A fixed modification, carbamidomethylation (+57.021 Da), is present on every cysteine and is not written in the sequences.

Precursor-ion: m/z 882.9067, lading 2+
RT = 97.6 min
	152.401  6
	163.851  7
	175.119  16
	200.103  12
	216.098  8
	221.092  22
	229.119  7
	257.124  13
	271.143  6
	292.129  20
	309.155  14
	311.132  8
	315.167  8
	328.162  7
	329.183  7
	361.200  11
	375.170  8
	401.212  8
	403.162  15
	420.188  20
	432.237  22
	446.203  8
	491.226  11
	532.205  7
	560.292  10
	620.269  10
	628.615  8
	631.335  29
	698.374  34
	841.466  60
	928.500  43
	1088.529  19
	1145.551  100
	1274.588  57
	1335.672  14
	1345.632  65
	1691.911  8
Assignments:
* 175.119 = y1
* 361.200 = y2
* 432.237 = y3
* 560.292 = y4
* 631.335 = y5
* 841.466 = y7
* 928.500 = y8
* 1088.529 = y9
* 1145.551 = y10
* 1274.588 = y11
* 1345.632 = y12
* 221.092 = b2
* 292.129 = b3
* 420.188 = b4
* 491.226 = b5
* 620.269 = b6
* 403.162 = b4-NH3
* 200.103 = AQ internal
* 257.124 = GAQ internal
* 328.162 = GAQA internal
Rank 1: YGAQAEGCSPIAQAWR 0.99
Elemental formula: C76H113N23O24S; Precursor error: -3.5 ppm; Cleavages seen: 13 of 15; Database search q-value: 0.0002; Source protein: Threonine synthase (thrC1, O66864); Residues: 265-280; Species: Aquifex aeolicus; Residues whose order the peaks leave open: Y1-G2, P10-I11

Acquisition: The sample is from Aquifex aeolicus. Conditions of this sample: strain: VF5; material: cells; medium: SME mineral medium with thiosulfate under H2/CO2; time: late exponential phase; extract: total protein extract (5% SDS), S-Trap digestion. Enzyme: trypsin. The spectra come from Q Exactive, and fragmentation was by HCD.